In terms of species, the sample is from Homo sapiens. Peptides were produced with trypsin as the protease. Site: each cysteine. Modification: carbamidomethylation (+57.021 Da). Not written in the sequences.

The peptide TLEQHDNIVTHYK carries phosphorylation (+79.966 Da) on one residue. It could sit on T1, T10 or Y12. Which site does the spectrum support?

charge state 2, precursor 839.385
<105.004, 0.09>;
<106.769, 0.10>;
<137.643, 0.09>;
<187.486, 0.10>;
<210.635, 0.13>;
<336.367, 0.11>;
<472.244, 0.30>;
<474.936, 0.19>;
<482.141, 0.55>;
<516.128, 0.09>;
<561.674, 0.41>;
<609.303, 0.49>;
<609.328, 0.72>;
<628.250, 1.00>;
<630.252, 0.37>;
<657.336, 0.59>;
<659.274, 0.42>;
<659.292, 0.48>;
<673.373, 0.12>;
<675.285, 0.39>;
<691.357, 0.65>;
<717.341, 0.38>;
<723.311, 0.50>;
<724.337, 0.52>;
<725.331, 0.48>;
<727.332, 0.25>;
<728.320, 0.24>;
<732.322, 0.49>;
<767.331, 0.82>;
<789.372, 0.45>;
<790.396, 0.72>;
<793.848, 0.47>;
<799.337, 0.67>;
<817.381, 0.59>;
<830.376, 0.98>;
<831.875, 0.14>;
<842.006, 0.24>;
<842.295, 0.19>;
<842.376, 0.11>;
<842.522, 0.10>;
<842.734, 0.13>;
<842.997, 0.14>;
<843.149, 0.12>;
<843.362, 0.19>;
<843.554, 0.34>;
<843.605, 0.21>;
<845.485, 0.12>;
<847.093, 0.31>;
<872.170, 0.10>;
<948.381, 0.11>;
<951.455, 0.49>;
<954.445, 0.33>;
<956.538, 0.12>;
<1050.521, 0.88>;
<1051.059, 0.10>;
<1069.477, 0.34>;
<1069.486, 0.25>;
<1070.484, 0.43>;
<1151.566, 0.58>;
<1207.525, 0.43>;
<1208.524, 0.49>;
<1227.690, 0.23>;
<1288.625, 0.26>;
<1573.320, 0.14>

Compatible with b10 at 1151.566 and b11 at 1288.625: Y12. Not compatible: T10. Compatible with y4 at 628.250, b9 at 1050.521 and b10 at 1151.566: Y12. Not compatible: T1. The peptide is TLEQHDNIVTHY[+79.9663]K, with the modification on Y12.

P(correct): 99%
Fragment ions:
mz,ion
472.244,b4
482.141,THY[+79.9663] internal
609.303,b5
628.250,y4
659.292,y10-NH3^2
723.311,y11-H2O^2
724.337,b6
727.332,y5
732.322,y11^2
790.396,precursor-H3PO4^2
830.376,precursor-H2O^2
951.455,b8
954.445,y7
1050.521,b9
1069.477,y8
1070.484,y8+i
1151.566,b10
1288.625,b11